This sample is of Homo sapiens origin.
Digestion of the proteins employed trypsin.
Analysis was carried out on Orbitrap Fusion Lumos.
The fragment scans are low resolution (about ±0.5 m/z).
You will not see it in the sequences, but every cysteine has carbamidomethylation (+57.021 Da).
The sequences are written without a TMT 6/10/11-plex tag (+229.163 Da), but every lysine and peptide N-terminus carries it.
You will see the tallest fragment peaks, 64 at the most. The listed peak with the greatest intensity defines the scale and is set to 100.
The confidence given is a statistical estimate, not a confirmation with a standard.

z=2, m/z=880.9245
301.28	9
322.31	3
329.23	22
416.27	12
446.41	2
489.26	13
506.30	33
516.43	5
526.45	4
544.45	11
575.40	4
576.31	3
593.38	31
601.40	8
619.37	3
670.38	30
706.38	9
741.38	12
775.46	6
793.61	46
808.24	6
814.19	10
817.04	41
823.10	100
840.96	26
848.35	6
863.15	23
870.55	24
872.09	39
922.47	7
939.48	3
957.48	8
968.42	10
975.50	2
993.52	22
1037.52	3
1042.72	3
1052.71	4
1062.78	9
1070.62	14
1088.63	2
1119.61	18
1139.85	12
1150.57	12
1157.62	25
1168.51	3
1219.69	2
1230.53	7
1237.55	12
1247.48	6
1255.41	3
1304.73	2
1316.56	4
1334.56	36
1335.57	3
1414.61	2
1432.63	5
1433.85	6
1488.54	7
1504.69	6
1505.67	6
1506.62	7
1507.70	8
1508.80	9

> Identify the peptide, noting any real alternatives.
VSQGS[+79.9663]AESLSPSFR (confidence 99%)

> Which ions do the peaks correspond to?
301.28 a1+ | 322.31 y2+ | 329.23 b1+ | 416.27 b2+ | 489.26 y4-NH3+ | 506.30 y4+ | 516.43 a3+ | 526.45 b3-H2O+ | 544.45 b3+ | 575.40 y5-H2O+ | 593.38 y5+ | 601.40 b4+ | 670.38 b5-H3PO4+ | 706.38 y6+ | 741.38 b6-H3PO4+ | 775.46 y7-H2O+ | 793.61 y7+ | 870.55 b7-H3PO4+ | 872.09 precursor-H2O++ | 922.47 y8+ | 957.48 b8-H3PO4+ | 968.42 b7+ | 975.50 y9-H2O+ | 993.52 y9+ | 1037.52 b8-H2O+ | 1070.62 b9-H3PO4+ | 1119.61 y11-H3PO4+ | 1150.57 b9-H2O+ | 1157.62 b10-H3PO4+ | 1168.51 b9+ | 1237.55 b10-H2O+ | 1247.48 y12-H3PO4+ | 1334.56 y13-H3PO4+ | 1414.61 y13-H2O+ | 1432.63 y13+

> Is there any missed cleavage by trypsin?
No missed cleavages.

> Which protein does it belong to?
Inactive tyrosine-protein kinase PRAG1 (PRAG1, Q86YV5), residues 736 to 749.

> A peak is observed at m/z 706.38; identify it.
The annotation at m/z 706.38 is y6+, which stands for the last 6 residues (LSPSFR), charge 1+.